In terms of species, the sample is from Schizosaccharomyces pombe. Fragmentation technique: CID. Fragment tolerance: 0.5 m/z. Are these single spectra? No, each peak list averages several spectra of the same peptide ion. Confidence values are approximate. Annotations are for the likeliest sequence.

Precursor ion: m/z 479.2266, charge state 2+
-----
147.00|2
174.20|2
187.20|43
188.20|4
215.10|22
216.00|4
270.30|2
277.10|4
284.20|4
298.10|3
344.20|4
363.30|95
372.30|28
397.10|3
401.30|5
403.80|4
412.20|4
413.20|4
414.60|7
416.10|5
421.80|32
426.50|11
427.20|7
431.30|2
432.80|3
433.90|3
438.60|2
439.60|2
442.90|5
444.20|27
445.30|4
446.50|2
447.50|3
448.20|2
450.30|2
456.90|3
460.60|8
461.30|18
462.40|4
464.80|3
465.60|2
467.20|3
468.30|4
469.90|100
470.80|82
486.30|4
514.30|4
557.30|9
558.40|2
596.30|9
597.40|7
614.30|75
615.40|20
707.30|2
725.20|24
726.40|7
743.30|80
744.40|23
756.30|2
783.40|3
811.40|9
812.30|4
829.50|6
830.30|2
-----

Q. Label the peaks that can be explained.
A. 284.20 y2 | 444.20 y3 | 557.30 y4 | 614.30 y5 | 743.30 y6 | 372.30 y6^2 | 421.80 y7^2 | 215.10 b2 | 344.20 b3 | 401.30 b4 | 514.30 b5 | 811.40 b7 | 427.20 y3-NH3 | 596.30 y5-H2O | 363.30 y6-H2O^2 | 187.20 a2 | 486.30 a5 | 469.90 precursor-H2O^2 | 445.30 y3 M+1 | 558.40 y4 M+1 | 615.40 y5 M+1 | 744.40 y6 M+1 | 812.30 b7 M+1

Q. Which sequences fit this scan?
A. DVEGLC(cam)HK
Certainty: very strong

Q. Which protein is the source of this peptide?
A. Methylenetetrahydrofolate dehydrogenase [NAD(+)] (mtd1, Q9P786), residues 121 to 128.

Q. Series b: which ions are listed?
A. b2, b3, b4, b5 and b7.

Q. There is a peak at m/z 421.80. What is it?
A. The signal at m/z 421.80 corresponds to y7^2, namely the last 7 residues (VEGLCHK), charge 2+.

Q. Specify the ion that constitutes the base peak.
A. The ion at m/z 469.90 is precursor-H2O^2, corresponding to the whole peptide after loss of water.